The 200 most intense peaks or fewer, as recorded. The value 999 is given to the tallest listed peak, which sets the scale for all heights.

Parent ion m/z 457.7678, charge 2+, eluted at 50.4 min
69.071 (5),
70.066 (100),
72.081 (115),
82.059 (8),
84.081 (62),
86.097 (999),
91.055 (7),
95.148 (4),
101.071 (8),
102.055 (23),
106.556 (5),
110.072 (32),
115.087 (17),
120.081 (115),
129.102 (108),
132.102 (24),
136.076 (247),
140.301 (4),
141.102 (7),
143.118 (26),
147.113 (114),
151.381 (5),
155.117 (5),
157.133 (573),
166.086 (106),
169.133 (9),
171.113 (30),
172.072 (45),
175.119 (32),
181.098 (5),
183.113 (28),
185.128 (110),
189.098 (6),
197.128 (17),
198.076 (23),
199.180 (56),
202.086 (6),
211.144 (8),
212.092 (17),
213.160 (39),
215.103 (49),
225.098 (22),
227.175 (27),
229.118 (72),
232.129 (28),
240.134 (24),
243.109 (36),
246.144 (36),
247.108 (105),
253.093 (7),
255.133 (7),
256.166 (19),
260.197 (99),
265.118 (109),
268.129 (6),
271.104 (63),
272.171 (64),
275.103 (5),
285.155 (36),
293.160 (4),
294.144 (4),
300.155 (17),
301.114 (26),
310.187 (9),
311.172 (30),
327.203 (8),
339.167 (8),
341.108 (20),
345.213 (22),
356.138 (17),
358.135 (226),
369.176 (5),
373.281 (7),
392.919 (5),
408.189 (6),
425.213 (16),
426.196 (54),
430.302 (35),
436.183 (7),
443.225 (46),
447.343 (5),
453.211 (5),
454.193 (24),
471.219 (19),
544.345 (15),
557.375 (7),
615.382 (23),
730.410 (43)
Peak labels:
- imm K-NH3, 84.081
- imm L/I, 86.097
- y_1-H2O, 129.102
- internal GI-CO, 143.118
- y_1, 147.113
- a_2, 157.133
- internal GI, 171.113
- internal NG, 172.072
- b_2, 185.128
- internal IL-CO, 199.180
- internal IL, 227.175
- internal LD, 229.118
- internal ANG, 243.109
- y_2, 260.197
- internal NGI, 285.155
- b_3, 300.155
- internal DAN, 301.114
- internal DANG, 358.135
- y_3, 373.281
- y_4, 430.302
- y_5, 544.345
- y_6, 615.382
- y_7, 730.410
Putative peptide: ALDANGILK
Posterior probability: 0.85
Mods: none | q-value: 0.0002 | Neutral mass: 913.521 Da

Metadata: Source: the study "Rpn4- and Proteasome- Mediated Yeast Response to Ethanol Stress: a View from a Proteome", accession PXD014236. The sample was sourced from Saccharomyces cerevisiae. Baker's yeast strains (wild type, RPN4 deletion, and reduced-proteasome PRE1 promoter mutant) were exposed briefly to ethanol. The proteomes were compared to see how the ubiquitin-proteasome system and Rpn4 shape the ethanol stress response. Sample conditions: medium: YPD. The peptides come from proteins digested with trypsin. Spectra were acquired on Q Exactive HF.